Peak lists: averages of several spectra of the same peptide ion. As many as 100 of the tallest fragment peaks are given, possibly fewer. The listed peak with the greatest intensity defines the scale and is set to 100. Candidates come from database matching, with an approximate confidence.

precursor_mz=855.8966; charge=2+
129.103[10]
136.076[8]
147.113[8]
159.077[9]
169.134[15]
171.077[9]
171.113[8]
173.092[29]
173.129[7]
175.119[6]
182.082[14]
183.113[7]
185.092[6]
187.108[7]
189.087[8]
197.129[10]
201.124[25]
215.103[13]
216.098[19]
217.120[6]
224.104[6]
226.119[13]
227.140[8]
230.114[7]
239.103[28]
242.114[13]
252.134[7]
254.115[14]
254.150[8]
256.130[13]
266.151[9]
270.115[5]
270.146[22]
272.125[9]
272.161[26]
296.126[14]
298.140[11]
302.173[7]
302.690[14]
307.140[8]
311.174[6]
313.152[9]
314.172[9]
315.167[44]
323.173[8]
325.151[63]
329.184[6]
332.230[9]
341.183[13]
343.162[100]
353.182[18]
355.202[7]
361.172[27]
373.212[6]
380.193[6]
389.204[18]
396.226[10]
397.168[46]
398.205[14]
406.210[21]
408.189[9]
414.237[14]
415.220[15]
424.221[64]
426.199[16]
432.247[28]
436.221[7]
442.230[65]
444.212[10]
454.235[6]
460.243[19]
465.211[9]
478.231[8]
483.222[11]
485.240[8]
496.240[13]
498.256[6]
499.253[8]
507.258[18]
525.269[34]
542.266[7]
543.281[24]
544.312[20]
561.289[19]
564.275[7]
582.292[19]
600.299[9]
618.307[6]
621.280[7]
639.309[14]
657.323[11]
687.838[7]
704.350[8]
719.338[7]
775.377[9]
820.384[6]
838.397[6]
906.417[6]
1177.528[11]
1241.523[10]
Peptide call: VSSPVSTM[+15.9949]MAC[+57.0215]PDGKK (highly likely); VSSPVSTMM[+15.9949]AC[+57.0215]PDGKK (less likely)
Too few site-determining ions to place the modification firmly.
Mods: oxidation on M8 and carbamidomethylation on C11
Chemical formula: C69H119N19O25S3
Calculated mass: 1709.7787 Da
Matched intensity: 10%
From protein: Ecotin (eco, P23827)
Species: Escherichia coli
Residues whose order the peaks leave open: V1-S2, P4-V5, S6-M8, P12-D13, G14-K15
Interpreted peaks (first sequence): y5 (544.312), b4-18 (353.182), b3-18 (256.130), y11-64 (1177.528), y11 (1241.523), y1-18 (129.103), y7 (775.377), y3 (332.230), y1 (147.113), y6 (704.350), b2 (187.108), y13(2+) (719.338), y11(2+) (621.280), y8 (906.417)

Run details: The sample under study is from Escherichia coli. For these spectra the fragmentation method was HCD.